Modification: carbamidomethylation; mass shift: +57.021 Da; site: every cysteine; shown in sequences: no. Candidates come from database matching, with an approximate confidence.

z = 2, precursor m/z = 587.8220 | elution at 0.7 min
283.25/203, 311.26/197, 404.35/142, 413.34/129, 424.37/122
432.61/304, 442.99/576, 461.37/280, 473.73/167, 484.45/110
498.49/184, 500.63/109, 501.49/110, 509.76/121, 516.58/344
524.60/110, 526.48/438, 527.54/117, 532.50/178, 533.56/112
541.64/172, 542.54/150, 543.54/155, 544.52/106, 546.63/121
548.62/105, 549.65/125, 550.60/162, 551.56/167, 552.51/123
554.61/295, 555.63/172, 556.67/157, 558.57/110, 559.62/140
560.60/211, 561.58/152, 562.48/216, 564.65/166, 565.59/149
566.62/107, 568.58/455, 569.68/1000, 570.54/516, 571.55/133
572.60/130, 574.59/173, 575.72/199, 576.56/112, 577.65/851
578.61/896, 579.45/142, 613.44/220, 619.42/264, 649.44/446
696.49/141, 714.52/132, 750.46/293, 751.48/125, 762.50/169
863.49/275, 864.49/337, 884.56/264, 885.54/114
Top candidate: GVE[Methyl]LLSTGGTAR
Probability correct: 0.85
Also possible: n/a
PTMs: methylation on E3 | Chemical formula: C49H87N15O18 | Monoisotopic mass: 1173.6354 Da | Share of listed intensity explained: 23% | Bonds covered: 5 of 11 | Precursor neutral mass: 1173.629 Da | Order not fixed by the main ion series: G1-L4, G9-R12
Ion assignments:
283.25/203 = ?, 311.26/197 = ?, 404.35/142 = y(4), 413.34/129 = b(4), 424.37/122 = ?
432.61/304 = ?, 442.99/576 = ?, 461.37/280 = y(5), 473.73/167 = ?, 484.45/110 = ?
498.49/184 = ?, 500.63/109 = ?, 501.49/110 = ?, 509.76/121 = ?, 516.58/344 = ?
524.60/110 = ?, 526.48/438 = b(5), 527.54/117 = b(5)+i, 532.50/178 = ?, 533.56/112 = ?
541.64/172 = ?, 542.54/150 = ?, 543.54/155 = ?, 544.52/106 = ?, 546.63/121 = ?
548.62/105 = ?, 549.65/125 = ?, 550.60/162 = ?, 551.56/167 = ?, 552.51/123 = ?
554.61/295 = ?, 555.63/172 = ?, 556.67/157 = ?, 558.57/110 = ?, 559.62/140 = ?
560.60/211 = ?, 561.58/152 = ?, 562.48/216 = y(6), 564.65/166 = ?, 565.59/149 = ?
566.62/107 = ?, 568.58/455 = ?, 569.68/1000 = ?, 570.54/516 = ?, 571.55/133 = ?
572.60/130 = ?, 574.59/173 = ?, 575.72/199 = ?, 576.56/112 = ?, 577.65/851 = ?
578.61/896 = p-H2O^2, 579.45/142 = ?, 613.44/220 = b(6), 619.42/264 = ?, 649.44/446 = y(7)
696.49/141 = b(7)-H2O, 714.52/132 = b(7), 750.46/293 = ?, 751.48/125 = ?, 762.50/169 = y(8)
863.49/275 = ?, 864.49/337 = ?, 884.56/264 = ?, 885.54/114 = ?

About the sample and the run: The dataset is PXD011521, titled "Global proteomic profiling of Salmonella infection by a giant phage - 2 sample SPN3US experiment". Proteins were digested with trypsin. Instrument for these spectra: LTQ Orbitrap Velos. Expect fragment mass errors of up to 0.5 m/z.